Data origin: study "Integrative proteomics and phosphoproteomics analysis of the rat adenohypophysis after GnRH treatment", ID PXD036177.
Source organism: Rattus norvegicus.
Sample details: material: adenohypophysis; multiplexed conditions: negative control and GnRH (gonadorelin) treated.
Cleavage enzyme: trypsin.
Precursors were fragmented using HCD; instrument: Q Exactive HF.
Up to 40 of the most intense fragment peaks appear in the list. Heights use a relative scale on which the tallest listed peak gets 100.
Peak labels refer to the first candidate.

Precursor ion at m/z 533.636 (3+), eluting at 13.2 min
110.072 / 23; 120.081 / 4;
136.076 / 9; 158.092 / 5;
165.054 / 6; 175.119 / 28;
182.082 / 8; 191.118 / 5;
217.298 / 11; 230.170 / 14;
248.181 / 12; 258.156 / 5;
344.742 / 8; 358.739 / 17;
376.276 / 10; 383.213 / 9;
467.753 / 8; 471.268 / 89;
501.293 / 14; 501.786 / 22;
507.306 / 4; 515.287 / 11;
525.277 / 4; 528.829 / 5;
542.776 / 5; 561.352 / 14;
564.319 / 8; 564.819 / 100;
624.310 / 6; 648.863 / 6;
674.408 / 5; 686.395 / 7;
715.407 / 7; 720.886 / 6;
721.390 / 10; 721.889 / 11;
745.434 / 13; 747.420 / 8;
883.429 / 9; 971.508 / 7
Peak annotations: y1 at 175.119 | y4 at 471.268 | y8 at 883.429 | b2²⁺ at 358.739 | b5²⁺ at 507.306 | b6²⁺ at 564.819 | b8²⁺ at 648.863 | y1-NH3 at 158.092 | intact tag at 230.170
Likeliest peptide: (tmt)-K(tmt)EPAEDPAQR (prob. 99%)
Modifications: a TMT 6/10/11-plex tag on the N-terminus and a TMT 6/10/11-plex tag on K1 | Formula: C63[13C]8H117N17[15N]2O22 | Monoisotopic mass: 1597.8830 Da | Share of listed intensity explained: 49% | Bond coverage: 5 of 9 | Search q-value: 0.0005 | Source protein: tRNA (guanine(26)-N(2))-dimethyltransferase (Trmt1, A0A140UHW6) | Residues: 587-596 | Organism: Rattus norvegicus | Observed mass: 1597.886 Da | Residues whose order the peaks leave open: K1-E2, P3-E5, P7-A8